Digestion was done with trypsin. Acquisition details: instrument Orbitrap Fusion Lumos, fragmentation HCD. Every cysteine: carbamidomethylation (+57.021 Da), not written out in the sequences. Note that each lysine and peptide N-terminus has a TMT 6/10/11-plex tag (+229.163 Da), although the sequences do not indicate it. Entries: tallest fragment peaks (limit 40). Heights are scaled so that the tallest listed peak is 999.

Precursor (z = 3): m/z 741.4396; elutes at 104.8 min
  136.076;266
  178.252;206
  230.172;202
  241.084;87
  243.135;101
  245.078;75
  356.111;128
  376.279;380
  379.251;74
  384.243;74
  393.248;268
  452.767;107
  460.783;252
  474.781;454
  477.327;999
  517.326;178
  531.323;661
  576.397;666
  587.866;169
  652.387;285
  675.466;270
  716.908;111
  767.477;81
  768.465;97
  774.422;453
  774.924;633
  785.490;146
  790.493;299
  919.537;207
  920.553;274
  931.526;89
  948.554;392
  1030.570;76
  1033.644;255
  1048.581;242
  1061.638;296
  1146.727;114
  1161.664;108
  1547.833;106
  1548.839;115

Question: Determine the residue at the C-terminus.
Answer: Lysine [K].

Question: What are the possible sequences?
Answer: RNALTYLLEEDVVTK
Estimated probability: 99%

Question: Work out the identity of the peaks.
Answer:
mz,ion
477.33,y2
576.40,y3
531.32,b7 2+
774.92,b11 2+ isotope
474.78,b6 2+
774.42,b11 2+
948.55,b6
376.28,y1
790.49,y5
1061.64,b7
652.39,b9 2+
920.55,a6
675.47,y4
393.25,b5 2+
136.08,imm(Y)
1033.64,a7
1048.58,y7
919.54,y6
230.17,whole tag
587.87,b8 2+
785.49,b5
1548.84,b11 isotope
716.91,b10 2+
1161.66,y8
1547.83,b11
243.14,internal-LE
768.47,b5-NH3
931.53,b6-NH3
767.48,b5-H2O
1030.57,y7-H2O
245.08,internal-ED
384.24,b5-H2O 2+

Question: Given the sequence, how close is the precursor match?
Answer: Expected m/z 741.4314; deviation +11.1 ppm.

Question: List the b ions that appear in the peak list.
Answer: b5, b6, b7, b8, b9, b10 and b11.

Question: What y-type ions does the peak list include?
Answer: y1, y2, y3, y4, y5, y6, y7 and y8.